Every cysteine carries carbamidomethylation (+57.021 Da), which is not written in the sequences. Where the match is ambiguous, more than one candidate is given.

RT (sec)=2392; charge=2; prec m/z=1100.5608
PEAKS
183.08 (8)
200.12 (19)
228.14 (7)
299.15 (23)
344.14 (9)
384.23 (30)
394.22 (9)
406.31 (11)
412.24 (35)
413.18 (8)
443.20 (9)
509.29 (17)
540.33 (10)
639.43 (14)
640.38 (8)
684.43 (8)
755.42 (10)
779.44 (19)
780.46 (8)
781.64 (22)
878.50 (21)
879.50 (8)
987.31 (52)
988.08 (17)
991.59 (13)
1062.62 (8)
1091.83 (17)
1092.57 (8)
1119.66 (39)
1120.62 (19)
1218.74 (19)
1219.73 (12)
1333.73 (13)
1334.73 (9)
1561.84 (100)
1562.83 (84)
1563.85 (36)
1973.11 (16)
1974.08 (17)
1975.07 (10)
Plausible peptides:
1) QVPSGGLPMDVGAIVCNVSTAK	confident
Elemental formula: C93H158N26O31S2 | Theoretical neutral mass: 2199.1028 Da | Intensity explained: 78% | Precursor neutral mass: 2199.107 Da | Stretches of unproven order: Q1-V2, P3-S4, G5-L7, P8-M9, C16-V18, S19-K22
Ions assigned: 200.12 = a2+ or y2-H2O+; 228.14 = b2+; 384.23 = a4+; 394.22 = b4-H2O+; 406.31 = y4+; 412.24 = b4+; 413.18 = b4+ M+1; 509.29 = b6-NH3+; 639.43 = b7+; 779.44 = y7+; 780.46 = y7+ M+1; 781.64 = y15++; 878.50 = y8+; 879.50 = y8+ M+1; 987.31 = y20++; 991.59 = y9+; 1062.62 = y10+; 1091.83 = parent-H2O++; 1119.66 = y11+; 1218.74 = y12+; 1219.73 = y12+ M+1; 1333.73 = y13+; 1334.73 = y13+ M+1; 1561.84 = y15+; 1562.83 = y15+ M+1; 1973.11 = y20+; 1974.08 = y20+ M+1

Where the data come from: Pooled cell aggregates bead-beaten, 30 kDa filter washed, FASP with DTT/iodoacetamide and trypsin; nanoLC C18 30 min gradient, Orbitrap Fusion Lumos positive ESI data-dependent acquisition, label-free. The sample: organism: enrichment culture (Acetobacterium wieringae and Comamonas sp.); material: cells; medium: H2/bicarbonate minimal medium; treatment: isoprene; time: 10 days. Protein digestion was performed with trypsin. Tandem mass spectra were obtained on Orbitrap Fusion Lumos by means of HCD fragmentation. Fragment m/z values are accurate only to about 0.5.